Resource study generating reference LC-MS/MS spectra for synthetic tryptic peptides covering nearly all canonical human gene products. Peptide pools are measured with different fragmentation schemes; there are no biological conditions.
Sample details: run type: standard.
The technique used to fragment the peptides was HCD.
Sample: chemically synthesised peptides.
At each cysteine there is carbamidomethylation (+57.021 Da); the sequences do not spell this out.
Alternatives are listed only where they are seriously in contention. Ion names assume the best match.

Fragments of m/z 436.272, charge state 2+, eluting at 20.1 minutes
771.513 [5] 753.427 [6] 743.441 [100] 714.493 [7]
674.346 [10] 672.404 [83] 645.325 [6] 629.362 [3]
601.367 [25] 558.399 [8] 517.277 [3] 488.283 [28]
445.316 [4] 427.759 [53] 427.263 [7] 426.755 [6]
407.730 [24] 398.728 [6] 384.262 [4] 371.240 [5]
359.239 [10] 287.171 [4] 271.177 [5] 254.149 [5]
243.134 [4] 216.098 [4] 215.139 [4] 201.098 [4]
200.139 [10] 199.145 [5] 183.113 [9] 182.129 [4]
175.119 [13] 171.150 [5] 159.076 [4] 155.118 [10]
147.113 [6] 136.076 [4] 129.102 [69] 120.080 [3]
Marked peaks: y1 (175.119); b2-H2O (182.129); b2-NH3 (183.113); b2 (200.139); IE-CO internal (215.139); IE internal (243.134); b3-NH3 (254.149); b3 (271.177); y3 (359.239); b4 (384.262); precursor-H2O++ (427.263); precursor-NH3++ (427.759); y4 (488.283); y5 (601.367); y6 (672.404); y7 (743.441)
Top candidate: KAAIEIAR (0.99)
Modifications: none | Formula: C38H70N12O11 | Calculated mass: 870.5287 Da | Backbone bonds with an ion: 6 of 7 | Neutral mass: 870.529 Da